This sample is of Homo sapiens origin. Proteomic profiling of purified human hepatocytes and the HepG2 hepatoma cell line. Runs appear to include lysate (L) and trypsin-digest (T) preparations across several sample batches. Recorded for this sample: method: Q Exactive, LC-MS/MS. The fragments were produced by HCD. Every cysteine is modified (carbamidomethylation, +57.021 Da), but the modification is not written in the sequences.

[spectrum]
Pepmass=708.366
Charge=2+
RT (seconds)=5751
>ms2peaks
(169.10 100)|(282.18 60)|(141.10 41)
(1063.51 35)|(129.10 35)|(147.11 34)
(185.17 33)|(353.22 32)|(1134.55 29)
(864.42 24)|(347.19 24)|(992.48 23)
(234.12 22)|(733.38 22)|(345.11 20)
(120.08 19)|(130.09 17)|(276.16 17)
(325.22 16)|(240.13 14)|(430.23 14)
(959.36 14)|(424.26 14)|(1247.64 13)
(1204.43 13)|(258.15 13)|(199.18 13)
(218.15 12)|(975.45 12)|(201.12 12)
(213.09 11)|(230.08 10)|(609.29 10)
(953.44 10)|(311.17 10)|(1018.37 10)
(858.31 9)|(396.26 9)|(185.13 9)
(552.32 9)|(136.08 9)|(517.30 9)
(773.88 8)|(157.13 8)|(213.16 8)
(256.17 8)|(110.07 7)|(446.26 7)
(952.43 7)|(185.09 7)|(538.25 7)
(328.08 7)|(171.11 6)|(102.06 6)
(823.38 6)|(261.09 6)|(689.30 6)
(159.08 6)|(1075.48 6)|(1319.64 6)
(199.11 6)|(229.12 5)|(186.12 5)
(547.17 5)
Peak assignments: immonium E at 102.06, y1-H2O at 129.10, y1-NH3 at 130.09, a2 at 141.10, y1 at 147.11, int. AL-CO at 157.13, b2 at 169.10, int. AV at 171.11, int. AL at 185.13, int. ALA at 256.17, y2-H2O at 258.15, y2 at 276.16, b3 at 282.18, a4 at 325.22, y3 at 347.19, b4 at 353.22, a5 at 396.26, b5 at 424.26, y4 at 446.26, y5 at 517.30, b6 at 552.32, y7 at 733.38, y8 at 864.42, b10-NH3 at 953.44, y9-NH3 at 975.45, y9 at 992.48, y10 at 1063.51, y11 at 1134.55, y12 at 1247.64
Candidate peptides:
1. PALAAQMSEAVAEK - confident
Modified residues: none
Elemental formula: C60H102N16O21S
Calculated monoisotopic mass: 1414.7126 Da
Protein match: StAR-related lipid transfer protein 5 (STARD5, Q9NSY2)
Taxon: Homo sapiens
Neutral mass: 1414.717 Da
Order not shown by the fragments: P1-A2, S8-E9